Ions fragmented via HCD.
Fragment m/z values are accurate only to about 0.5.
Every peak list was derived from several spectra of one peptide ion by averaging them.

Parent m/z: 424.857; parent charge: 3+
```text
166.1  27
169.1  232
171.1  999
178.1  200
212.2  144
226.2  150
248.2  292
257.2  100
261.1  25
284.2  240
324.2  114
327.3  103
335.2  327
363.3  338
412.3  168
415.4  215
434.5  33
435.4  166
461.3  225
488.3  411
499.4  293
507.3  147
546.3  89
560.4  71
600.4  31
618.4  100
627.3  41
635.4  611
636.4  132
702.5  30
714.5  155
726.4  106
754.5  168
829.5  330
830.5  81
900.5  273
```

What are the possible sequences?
{"C(+57.02)DPAGHFFGHK": "secure, 99%"}

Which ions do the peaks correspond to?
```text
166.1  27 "?"
169.1  232 "?"
171.1  999 "y3²⁺"
178.1  200 "?"
212.2  144 "?"
226.2  150 "?"
248.2  292 "a2"
257.2  100 "?"
261.1  25 "?"
284.2  240 "y2"
324.2  114 "y3-NH3"
327.3  103 "?"
335.2  327 "?"
363.3  338 "?"
412.3  168 "?"
415.4  215 "y7²⁺"
434.5  33 "?"
435.4  166 "?"
461.3  225 "?"
488.3  411 "y4"
499.4  293 "y9²⁺"
507.3  147 "?"
546.3  89 "?"
560.4  71 "?"
600.4  31 "?"
618.4  100 "y5-NH3"
627.3  41 "?"
635.4  611 "y5"
636.4  132 "y5 isotope"
702.5  30 "?"
714.5  155 "?"
726.4  106 "?"
754.5  168 "?"
829.5  330 "y7"
830.5  81 "y7 isotope"
900.5  273 "y8"
```

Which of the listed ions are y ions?
y2, y3, y4, y5, y7, y8 and y9.

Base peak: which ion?
The annotation at m/z 171.1 is y3²⁺, which stands for the last 3 residues (GHK), charge 2+.